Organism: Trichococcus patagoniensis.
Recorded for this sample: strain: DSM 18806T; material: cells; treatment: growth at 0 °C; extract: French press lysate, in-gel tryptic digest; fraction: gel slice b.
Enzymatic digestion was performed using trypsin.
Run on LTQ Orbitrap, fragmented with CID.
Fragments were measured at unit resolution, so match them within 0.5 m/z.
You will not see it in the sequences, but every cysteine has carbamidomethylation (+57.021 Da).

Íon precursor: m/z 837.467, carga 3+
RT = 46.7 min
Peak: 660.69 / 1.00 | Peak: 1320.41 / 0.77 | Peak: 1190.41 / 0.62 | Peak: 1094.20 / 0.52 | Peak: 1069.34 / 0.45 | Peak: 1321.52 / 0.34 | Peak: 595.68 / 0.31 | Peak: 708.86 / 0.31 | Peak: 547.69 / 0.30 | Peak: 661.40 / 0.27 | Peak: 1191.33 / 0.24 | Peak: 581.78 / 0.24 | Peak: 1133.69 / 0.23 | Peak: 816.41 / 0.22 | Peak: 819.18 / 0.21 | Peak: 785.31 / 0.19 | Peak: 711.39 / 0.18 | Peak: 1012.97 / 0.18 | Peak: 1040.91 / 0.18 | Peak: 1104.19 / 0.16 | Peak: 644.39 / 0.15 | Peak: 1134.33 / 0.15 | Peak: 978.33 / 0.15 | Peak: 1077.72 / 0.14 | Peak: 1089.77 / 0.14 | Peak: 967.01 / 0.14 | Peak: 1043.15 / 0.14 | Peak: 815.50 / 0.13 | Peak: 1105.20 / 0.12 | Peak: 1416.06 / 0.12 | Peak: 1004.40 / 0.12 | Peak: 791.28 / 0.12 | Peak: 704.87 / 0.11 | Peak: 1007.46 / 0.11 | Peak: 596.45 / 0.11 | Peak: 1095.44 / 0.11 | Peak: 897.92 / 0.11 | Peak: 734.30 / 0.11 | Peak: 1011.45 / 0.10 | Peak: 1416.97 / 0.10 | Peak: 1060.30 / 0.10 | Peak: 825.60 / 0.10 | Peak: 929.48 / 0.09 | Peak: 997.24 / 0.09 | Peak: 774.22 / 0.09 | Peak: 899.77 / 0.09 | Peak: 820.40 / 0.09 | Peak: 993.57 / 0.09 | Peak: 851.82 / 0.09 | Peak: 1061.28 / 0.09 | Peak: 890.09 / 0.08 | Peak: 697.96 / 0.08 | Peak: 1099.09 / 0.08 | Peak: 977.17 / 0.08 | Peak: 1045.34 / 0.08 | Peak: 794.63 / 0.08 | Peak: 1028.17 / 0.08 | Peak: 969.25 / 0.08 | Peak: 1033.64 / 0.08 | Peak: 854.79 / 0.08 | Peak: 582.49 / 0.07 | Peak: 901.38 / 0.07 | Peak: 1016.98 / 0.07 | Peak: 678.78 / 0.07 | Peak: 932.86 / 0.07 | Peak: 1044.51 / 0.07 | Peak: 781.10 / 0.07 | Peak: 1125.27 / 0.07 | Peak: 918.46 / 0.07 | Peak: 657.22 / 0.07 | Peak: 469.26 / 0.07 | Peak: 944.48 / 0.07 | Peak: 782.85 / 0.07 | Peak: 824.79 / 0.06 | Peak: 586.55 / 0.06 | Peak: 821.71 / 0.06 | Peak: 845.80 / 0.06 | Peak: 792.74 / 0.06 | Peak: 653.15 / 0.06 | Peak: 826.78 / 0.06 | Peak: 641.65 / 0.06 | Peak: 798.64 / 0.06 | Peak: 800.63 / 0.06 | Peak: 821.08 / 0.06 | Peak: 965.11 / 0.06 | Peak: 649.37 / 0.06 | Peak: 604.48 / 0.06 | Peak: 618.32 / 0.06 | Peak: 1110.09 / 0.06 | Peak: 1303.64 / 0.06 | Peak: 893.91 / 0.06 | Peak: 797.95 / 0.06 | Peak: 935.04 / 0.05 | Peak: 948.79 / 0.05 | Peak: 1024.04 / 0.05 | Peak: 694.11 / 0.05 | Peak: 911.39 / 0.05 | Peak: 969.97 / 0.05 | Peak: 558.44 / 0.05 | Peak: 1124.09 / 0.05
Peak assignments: {"469.26": "b4+", "547.69": "y10++", "595.68": "b10++", "644.39": "b11++", "660.69": "y12++", "708.86": "b12++", "711.39": "b6+", "734.30": "y13++", "785.31": "y7+", "791.28": "y14++", "911.39": "b8-H2O+", "929.48": "b8+", "965.11": "y17++", "997.24": "y9+", "1069.34": "b19++", "1094.20": "y10+", "1134.33": "b20++", "1190.41": "b10+", "1191.33": "b10+ iso1", "1320.41": "y12+", "1321.52": "y12+ iso1"}
Hits:
  KQVILESMNFPEPVIEVAIEPK	secure, 99%
Theoretical neutral mass: 2509.3502 Da
Cleavages seen: 12 of 21